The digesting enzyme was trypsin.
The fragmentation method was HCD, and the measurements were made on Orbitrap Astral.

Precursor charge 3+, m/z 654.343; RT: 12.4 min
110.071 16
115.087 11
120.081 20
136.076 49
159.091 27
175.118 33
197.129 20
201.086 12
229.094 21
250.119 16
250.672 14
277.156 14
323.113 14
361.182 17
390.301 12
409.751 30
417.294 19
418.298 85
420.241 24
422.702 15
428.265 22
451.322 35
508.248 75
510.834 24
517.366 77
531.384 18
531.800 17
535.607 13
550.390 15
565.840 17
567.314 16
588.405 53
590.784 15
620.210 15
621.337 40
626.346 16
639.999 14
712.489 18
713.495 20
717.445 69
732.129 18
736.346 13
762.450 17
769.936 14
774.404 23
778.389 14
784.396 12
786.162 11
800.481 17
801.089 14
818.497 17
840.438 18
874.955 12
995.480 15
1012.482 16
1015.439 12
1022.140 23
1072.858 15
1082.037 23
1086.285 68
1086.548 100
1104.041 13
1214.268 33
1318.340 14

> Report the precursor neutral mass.
1960.007 Da, from (m/z − 1.00728) × 3.

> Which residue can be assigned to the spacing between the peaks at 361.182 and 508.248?
The gap equals 147.066 and corresponds to phenylalanine (F), which has a residue mass of 147.068.

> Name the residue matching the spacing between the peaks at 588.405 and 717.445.
Gap: 129.040 | Match: glutamate (E) | Residue mass: 129.043

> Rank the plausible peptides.
(+304.21)-IVAETMNNYLFGER, 0.99

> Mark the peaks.
418.298 = b1+ | 517.366 = b2+ | 508.248 = y4+ | 717.445 = b4+ | 588.405 = b3+ | 136.076 = imm(Y) | 621.337 = y5+ | 175.118 = y1+ | 120.081 = imm(F) | 361.182 = y3+ | 800.481 = b5-H2O+ | 818.497 = b5+ | 1012.482 = y8+ | 390.301 = a1+ | 784.396 = y6+

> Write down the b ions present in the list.
b1, b2, b3, b4 and b5.

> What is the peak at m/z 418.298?
mz=418.298; ion=b1+; description=the first residue (I), charge 1+